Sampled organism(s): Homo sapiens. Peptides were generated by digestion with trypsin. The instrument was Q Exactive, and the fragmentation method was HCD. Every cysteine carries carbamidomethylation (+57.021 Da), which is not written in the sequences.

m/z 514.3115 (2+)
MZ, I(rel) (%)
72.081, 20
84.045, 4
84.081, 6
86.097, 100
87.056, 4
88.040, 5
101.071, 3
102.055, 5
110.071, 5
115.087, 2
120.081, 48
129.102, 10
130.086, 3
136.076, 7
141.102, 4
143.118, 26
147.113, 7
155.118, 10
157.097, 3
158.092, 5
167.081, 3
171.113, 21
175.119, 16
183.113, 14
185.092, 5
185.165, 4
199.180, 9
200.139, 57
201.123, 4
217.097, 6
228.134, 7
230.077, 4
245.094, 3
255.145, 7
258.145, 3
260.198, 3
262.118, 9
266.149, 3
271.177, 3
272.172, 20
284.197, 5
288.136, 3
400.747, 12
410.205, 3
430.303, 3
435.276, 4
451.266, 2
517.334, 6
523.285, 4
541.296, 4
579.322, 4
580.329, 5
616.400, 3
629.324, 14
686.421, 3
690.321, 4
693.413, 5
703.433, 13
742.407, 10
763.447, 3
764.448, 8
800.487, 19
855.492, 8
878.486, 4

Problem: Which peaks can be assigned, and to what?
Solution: imm. V 72.081, imm. K-17 84.081, imm. L/I 86.097, a1 87.056, y1-18 129.102, y1-17 130.086, internal-GL-28 143.118, y1 147.113, internal-PS-28 157.097, internal-PS-18 167.081, internal-GL 171.113, internal-PS 185.092, a2 200.139, b2 228.134, internal-SGL 258.145, y2 260.198, internal-GLL 284.197, y8^2 400.747, y4 430.303, y5 517.334, internal-PSVSGL 541.296, y6 616.400, y7 703.433, y8 800.487

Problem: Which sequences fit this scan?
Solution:
1. NLPSVSGLLK, near certain

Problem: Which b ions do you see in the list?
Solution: b2.

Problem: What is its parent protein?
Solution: Amine oxidase [flavin-containing] A (MAOA, P21397), residues 494 to 503.

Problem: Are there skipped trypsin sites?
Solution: There are none.